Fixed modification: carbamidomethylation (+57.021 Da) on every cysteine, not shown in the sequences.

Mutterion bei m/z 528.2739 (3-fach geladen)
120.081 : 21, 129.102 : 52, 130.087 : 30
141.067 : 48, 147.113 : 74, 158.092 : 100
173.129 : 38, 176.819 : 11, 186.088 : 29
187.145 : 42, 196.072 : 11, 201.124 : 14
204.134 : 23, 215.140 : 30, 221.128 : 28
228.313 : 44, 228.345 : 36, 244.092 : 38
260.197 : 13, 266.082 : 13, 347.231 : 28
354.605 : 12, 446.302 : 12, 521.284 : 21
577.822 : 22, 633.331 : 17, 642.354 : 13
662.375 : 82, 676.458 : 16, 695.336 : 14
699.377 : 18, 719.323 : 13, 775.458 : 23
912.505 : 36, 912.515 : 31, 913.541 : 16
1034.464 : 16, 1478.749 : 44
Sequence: NANELEHISEVSIK (0.99)
Elemental formula: C67H111N19O25 | Mass error: +0.0 ppm | Backbone bonds with an ion: 11 of 13 | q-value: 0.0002 | Taxon: Kingella kingae | Neutral mass: 1581.800 Da | Order not shown by the fragments: N1-A2, S9-E10
Peak labels: 129.102 = y(1)-H2O+, 130.087 = y(1)-NH3+, 147.113 = y(1)+, 158.092 = a(2)+, 173.129 = int. IS-CO, 186.088 = b(2)+, 201.124 = int. IS, 215.140 = y(4)-NH3++, 244.092 = int. NE, 260.197 = y(2)+, 347.231 = y(3)+, 446.302 = y(4)+, 521.284 = y(9)++, 577.822 = y(10)++, 633.331 = y(11)-H2O++, 642.354 = y(11)++, 662.375 = y(6)+, 699.377 = y(12)++, 775.458 = y(7)+, 912.515 = y(8)+

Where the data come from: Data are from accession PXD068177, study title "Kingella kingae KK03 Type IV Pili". Organism of origin: Kingella kingae PYKK081. The sample: strain: KK03; genotype: wild type; material: purified type IV pili; medium: chocolate agar. Cleaved with trypsin. Mass spectrometer: Orbitrap Exploris 480.